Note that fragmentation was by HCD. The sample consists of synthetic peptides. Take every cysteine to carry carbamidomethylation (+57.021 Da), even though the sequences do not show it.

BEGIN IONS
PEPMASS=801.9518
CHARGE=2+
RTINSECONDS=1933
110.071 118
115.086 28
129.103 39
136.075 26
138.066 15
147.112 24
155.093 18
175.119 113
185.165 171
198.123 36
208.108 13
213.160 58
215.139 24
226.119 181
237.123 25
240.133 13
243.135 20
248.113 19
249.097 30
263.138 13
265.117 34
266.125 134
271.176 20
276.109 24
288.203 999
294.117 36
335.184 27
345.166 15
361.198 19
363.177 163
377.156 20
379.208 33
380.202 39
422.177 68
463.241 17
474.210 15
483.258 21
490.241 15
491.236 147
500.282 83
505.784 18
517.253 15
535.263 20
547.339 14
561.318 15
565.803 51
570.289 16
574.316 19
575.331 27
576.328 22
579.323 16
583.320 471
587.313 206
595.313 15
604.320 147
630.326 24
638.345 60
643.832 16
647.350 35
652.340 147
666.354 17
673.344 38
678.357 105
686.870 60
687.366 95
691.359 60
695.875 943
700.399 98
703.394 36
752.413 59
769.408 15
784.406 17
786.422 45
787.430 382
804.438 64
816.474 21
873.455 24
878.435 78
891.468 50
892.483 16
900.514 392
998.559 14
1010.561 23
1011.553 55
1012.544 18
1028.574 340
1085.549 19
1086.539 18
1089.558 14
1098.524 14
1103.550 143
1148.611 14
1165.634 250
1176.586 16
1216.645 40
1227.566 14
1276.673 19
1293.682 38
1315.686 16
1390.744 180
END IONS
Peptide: VIPQHQLSISPDIR
Match probability: 0.99
Molecular formula: C71H119N21O21; Calculated monoisotopic mass: 1601.8889 Da; Bond coverage: 12 of 13; Observed mass: 1601.889 Da; Order not shown by the fragments: P11-D12
Peak assignments:
immonium H: 110.071
y1: 175.119
a2: 185.165
int PQ-CO: 198.123
b2: 213.160
int PQ: 226.119
int QH: 266.125
y2-NH3: 271.176
y2: 288.203
int PQH: 363.177
int HQL: 379.208
y4-NH3: 483.258
int PQHQ: 491.236
y4: 500.282
y9-H2O++: 505.784
y5-NH3: 570.289
y10-H2O++: 574.316
b5: 575.331
y10++: 583.320
y5: 587.313
int PQHQL: 604.320
y11-H2O++: 638.345
y11++: 647.350
y12-H2O++: 686.870
y12-NH3++: 687.366
y12++: 695.875
y6: 700.399
b6: 703.394
y13++: 752.413
y7: 787.430
b7: 816.474
y8: 900.514
y9-H2O: 1010.561
y9-NH3: 1011.553
y9: 1028.574
y10-NH3: 1148.611
y10: 1165.634
y11-NH3: 1276.673
y11: 1293.682
y12: 1390.744